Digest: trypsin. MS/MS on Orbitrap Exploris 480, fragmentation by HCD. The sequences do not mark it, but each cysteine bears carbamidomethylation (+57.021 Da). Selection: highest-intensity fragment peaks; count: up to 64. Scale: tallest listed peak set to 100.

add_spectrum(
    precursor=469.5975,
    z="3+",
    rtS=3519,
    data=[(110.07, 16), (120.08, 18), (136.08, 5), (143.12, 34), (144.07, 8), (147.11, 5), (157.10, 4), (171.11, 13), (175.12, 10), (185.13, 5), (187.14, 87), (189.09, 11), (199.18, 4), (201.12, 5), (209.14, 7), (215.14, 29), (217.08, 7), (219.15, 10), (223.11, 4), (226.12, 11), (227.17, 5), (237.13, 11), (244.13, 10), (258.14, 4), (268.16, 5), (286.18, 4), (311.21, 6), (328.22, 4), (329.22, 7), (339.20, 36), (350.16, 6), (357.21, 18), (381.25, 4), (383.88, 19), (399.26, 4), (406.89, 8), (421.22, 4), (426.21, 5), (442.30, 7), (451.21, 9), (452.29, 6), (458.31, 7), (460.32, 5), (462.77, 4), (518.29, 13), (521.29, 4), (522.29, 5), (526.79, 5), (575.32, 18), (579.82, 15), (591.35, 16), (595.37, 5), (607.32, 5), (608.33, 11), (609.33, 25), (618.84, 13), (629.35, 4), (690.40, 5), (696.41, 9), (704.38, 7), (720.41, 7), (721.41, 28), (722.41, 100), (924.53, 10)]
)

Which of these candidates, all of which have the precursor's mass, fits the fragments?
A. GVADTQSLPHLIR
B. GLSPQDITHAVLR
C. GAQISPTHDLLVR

B.

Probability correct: 0.99
Assigned peaks: a2 (143.12); y10+++ (383.88); y10++ (575.32); imm H (110.07); b2 (171.11); y9-NH3++ (518.29); y11++ (618.84); b12-NH3++ (608.33); y1 (175.12); y8 (924.53); y6 (696.41); y4 (458.31); y9++ (526.79); y5 (595.37); y8++ (462.77); b3 (258.14)